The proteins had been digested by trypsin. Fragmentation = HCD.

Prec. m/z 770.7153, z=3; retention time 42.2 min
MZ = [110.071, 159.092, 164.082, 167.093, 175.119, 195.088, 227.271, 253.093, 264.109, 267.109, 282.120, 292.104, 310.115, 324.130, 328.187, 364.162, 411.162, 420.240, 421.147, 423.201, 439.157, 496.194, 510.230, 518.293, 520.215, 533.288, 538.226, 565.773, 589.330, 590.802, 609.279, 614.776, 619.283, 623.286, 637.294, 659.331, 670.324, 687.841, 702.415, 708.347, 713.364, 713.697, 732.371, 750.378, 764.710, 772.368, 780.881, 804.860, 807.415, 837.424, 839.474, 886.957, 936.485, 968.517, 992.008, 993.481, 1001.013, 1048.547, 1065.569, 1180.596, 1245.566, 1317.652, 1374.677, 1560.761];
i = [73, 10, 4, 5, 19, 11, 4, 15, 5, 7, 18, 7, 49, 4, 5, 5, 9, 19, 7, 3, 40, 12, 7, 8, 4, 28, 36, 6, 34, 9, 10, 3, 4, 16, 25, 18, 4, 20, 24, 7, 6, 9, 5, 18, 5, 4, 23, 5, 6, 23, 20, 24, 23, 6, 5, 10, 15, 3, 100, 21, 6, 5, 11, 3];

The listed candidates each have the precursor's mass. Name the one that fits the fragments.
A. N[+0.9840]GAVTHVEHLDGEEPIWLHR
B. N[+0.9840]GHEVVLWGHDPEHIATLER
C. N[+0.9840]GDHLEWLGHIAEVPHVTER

The answer is B, N[+0.9840]GHEVVLWGHDPEHIATLER.

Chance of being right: 98%
Peak labels: 175.119 [y(1)], 518.293 [y(4)], 589.330 [y(5)], 702.415 [y(6)], 839.474 [y(7)], 420.240 [y(7) 2+], 968.517 [y(8)], 1065.569 [y(9)], 533.288 [y(9) 2+], 1180.596 [y(10)], 590.802 [y(10) 2+], 1317.652 [y(11)], 659.331 [y(11) 2+], 1374.677 [y(12)], 687.841 [y(12) 2+], 1560.761 [y(13)], 780.881 [y(13) 2+], 837.424 [y(14) 2+], 886.957 [y(15) 2+], 936.485 [y(16) 2+], 1001.013 [y(17) 2+], 713.364 [y(18) 3+], 310.115 [b(3)], 439.157 [b(4)], 538.226 [b(5)], 637.294 [b(6)], 750.378 [b(7)], 993.481 [b(9)], 565.773 [b(10) 2+], 1245.566 [b(11)], 623.286 [b(11) 2+], 804.860 [b(14) 2+], 1048.547 [y(9)-NH3], 772.368 [y(13)-NH3 2+], 992.008 [y(17)-H2O 2+], 292.104 [b(3)-H2O], 421.147 [b(4)-H2O], 520.215 [b(5)-H2O], 619.283 [b(6)-H2O], 732.371 [b(7)-H2O], 614.776 [b(11)-NH3 2+], 282.120 [a(3)], 411.162 [a(4)], 510.230 [a(5)], 764.710 [p-H2O 3+], 167.093 [internal-GH-CO], 195.088 [internal-GH], 253.093 [internal-HD], 267.109 [internal-HE], 324.130 [internal-GHE], 328.187 [internal-EVV], 364.162 [internal-PEH], 423.201 [internal-GHEV], 496.194 [internal-WGHD], 110.071 [Imm-H], 159.092 [Imm-W], 713.697 [y(18) 3+ isotope]